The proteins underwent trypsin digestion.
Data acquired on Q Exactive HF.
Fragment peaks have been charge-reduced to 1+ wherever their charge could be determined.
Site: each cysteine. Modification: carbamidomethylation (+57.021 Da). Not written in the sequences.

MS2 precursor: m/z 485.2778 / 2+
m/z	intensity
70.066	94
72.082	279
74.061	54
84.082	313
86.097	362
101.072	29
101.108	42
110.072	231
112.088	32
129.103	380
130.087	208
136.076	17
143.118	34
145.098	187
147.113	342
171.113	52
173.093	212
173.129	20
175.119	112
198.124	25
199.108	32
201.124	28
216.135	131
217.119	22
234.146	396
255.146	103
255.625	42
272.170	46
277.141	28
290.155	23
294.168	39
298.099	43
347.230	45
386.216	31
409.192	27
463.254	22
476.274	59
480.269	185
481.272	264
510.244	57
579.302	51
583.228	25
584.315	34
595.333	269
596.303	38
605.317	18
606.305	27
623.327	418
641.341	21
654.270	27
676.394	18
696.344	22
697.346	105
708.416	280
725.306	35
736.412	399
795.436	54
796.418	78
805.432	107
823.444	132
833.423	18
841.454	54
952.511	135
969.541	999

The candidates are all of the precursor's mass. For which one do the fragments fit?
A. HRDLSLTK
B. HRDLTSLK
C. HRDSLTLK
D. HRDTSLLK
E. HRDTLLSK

E
Count of matched b and y ions: 5 for A, 7 for B, 5 for C, 7 for D and 11 for E.

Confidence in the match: confident, 99%
Assigned peaks: imm T = 74.061; imm K-NH3 = 84.082; imm L/I = 86.097; imm K = 101.108; imm H = 110.072; imm R-NH3 = 112.088; y1-H2O = 129.103; y1-NH3 = 130.087; y1 = 147.113; y2-H2O = 216.135; y2-NH3 = 217.119; y2 = 234.146; b4^2+ = 255.625; b2-NH3 = 277.141; b2 = 294.168; y3 = 347.230; b3 = 409.192; parent-H2O^2+ = 476.274; b4 = 510.244; a5 = 595.333; b5-H2O = 605.317; b5-NH3 = 606.305; b5 = 623.327; y6 = 676.394; a6 = 708.416; b6 = 736.412; b7-H2O = 805.432; b7 = 823.444